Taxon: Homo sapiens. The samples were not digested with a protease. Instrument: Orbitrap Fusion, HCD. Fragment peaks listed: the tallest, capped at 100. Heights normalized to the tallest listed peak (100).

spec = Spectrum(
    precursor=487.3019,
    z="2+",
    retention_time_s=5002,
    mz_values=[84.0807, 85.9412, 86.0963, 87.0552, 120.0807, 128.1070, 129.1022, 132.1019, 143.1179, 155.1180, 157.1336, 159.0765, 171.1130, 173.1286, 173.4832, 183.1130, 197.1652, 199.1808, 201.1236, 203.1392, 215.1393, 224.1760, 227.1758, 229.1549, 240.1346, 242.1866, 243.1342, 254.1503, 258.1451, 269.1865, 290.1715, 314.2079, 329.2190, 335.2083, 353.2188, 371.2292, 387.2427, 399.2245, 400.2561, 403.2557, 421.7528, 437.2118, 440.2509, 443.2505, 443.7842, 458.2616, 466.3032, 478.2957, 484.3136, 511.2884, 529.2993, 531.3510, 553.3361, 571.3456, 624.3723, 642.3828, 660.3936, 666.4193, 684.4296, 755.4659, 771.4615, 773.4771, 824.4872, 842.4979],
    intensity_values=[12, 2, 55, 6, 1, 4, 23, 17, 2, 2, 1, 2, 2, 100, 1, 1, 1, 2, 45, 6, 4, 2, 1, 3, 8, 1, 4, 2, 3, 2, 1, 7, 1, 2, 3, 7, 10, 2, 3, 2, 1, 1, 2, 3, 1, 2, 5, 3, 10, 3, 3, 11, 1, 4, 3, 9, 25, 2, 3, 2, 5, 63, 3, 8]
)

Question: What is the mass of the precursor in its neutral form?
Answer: 972.589 Da, i.e. (m/z − 1.00728) × 2.

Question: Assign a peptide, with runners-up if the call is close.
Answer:
#1 SLLEKLSAL	99%

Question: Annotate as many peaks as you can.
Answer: y1 132.1019; y2 203.1392; y3 290.1715; y4 403.2557; y5 531.3510; y6 660.3936; y7 773.4771; y7^2 387.2427; y8^2 443.7842; b2 201.1236; b3 314.2079; b4 443.2505; b5 571.3456; b6 684.4296; b7 771.4615; b8 842.4979; b8^2 421.7528; y6-H2O 642.3828; y7-H2O 755.4659; b2-H2O 183.1130; b5-H2O 553.3361; b6-H2O 666.4193; b8-H2O 824.4872; a2 173.1286; p-H2O^2 478.2957; SA internal 159.0765; LL-CO internal 199.1808; LE-CO internal 215.1393; LL internal 227.1758; EK-H2O internal 240.1346; KL internal 242.1866; LE internal 243.1342; EK internal 258.1451; KLS internal 329.2190; LEK-H2O internal 353.2188; LEK internal 371.2292; KLSA internal 400.2561; EKLS internal 458.2616; LLEK internal 484.3136; imm(K-NH3) 84.0807; imm(L/I) 86.0963

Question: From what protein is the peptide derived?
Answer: Kinesin-like protein KIF3A (KIF3A, Q9Y496), residues 467 to 475.